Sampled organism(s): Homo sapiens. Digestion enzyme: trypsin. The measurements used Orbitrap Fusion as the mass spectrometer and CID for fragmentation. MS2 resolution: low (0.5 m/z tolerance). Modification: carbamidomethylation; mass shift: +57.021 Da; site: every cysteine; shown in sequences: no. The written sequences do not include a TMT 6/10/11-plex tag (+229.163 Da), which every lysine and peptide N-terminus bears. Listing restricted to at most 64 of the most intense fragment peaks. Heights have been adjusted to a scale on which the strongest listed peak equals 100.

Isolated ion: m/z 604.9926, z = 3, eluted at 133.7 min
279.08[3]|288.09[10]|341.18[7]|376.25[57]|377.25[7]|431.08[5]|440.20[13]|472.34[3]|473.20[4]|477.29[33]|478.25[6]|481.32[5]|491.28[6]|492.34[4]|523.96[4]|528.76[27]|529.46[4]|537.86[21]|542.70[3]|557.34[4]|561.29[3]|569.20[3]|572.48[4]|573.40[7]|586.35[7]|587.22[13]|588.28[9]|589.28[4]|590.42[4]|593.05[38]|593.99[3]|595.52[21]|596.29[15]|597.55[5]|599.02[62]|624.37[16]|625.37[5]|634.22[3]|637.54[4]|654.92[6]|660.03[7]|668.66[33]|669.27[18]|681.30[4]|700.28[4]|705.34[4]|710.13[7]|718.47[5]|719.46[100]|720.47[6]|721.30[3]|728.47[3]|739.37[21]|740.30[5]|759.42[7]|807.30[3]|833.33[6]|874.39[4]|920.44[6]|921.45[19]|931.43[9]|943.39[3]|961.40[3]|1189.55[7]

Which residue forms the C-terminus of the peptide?
That is lysine (K).

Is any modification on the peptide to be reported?
No modification to report.

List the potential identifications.
DDISVDSLDFTK (almost certain)

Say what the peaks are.
376.25 y1, 477.29 y2, 624.37 y3, 739.37 y4, 573.40 b3, 759.42 b5, 874.39 b6, 961.40 b7, 481.32 b7++, 537.86 b8++, 1189.55 b9, 595.52 b9++, 668.66 b10++, 719.46 b11++, 921.45 y6-H2O, 943.39 b7-H2O, 528.76 b8-H2O++, 599.02 precursor-H2O+++, 377.25 y1 iso1, 478.25 y2 iso1, 625.37 y3 iso1, 740.30 y4 iso1

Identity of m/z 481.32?
The peak at m/z 481.32 is the ion b7++, which here means the first 7 residues (DDISVDS), charge 2+.

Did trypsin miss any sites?
Count: 0.

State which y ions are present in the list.
y1, y2, y3 and y4.

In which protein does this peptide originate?
Serine/threonine-protein phosphatase 2A 55 kDa regulatory subunit B gamma isoform (PPP2R2C, Q9Y2T4), residues 402 to 413.